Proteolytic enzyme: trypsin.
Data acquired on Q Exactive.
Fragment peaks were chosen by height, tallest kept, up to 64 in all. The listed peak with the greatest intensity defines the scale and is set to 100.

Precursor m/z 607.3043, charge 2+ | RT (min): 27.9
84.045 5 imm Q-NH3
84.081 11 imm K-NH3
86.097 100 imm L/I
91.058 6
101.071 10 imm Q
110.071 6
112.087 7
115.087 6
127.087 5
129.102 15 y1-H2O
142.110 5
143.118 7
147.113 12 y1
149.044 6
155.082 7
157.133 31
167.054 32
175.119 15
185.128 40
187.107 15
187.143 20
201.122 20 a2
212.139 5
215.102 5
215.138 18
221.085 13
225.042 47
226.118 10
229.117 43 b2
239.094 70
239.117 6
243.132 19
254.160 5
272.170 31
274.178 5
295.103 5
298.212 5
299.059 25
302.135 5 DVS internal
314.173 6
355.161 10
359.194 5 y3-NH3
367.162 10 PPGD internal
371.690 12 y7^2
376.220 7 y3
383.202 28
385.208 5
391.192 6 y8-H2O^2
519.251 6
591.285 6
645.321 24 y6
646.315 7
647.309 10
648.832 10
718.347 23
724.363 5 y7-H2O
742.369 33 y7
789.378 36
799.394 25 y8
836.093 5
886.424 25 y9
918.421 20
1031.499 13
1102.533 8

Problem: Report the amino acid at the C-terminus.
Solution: Lysine, symbol K.

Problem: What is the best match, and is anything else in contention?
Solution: LDVSGPPGDQTK
Confidence: 0.99

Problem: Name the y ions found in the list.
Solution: y1, y3, y6, y7, y8 and y9.

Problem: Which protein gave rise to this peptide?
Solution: Outer membrane lipoprotein-sorting protein (NITMOv2_1466, A0A0K2GAB4), residues 185 to 196.

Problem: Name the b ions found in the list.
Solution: b2.

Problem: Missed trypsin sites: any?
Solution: Zero.